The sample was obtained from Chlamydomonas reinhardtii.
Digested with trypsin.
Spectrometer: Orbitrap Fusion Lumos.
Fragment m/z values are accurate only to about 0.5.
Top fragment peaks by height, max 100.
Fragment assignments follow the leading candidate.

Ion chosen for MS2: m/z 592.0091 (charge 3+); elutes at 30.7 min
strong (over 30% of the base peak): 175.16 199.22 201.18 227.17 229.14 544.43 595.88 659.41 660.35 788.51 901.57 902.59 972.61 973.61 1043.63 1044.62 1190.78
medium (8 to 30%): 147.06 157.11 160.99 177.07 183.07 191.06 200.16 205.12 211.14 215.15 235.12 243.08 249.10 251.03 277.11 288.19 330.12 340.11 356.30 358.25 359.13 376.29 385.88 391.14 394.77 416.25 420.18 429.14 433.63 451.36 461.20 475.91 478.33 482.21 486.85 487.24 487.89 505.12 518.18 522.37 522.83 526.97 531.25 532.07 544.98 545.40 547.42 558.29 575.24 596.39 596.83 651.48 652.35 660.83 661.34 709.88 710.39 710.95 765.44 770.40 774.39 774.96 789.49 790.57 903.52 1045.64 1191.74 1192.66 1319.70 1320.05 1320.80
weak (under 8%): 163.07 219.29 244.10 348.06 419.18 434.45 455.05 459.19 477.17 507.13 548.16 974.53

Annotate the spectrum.
a2 199.22
y8 972.61
y9 1043.63
y7 901.57
y10 1190.78
y4 544.43
y6 788.51
b2 227.17
y8 13C 973.61
y11^2 660.35
y5 659.41
y10^2 595.88
y1 175.16
y9 13C 1044.62
y9^2 522.37
y10 13C 1191.74
y6 13C 789.49
y8^2 486.85
y11 1319.70
y12^2 710.39
y13^2 774.39
y2 288.19
y3 416.25
b10^2 558.29
y7^2 451.36
b3 356.30
y6^2 394.77
y1-H2O 157.11

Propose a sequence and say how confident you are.
LLEVEFAALEDKKLR
Chance of being right: 0.99

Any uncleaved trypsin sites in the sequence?
Missed sites: 2, after K12 and K13.

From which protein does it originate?
Calcium sensing receptor (CaS, Q75T33), residues 258 to 272; number of other genes with the same peptide: 1.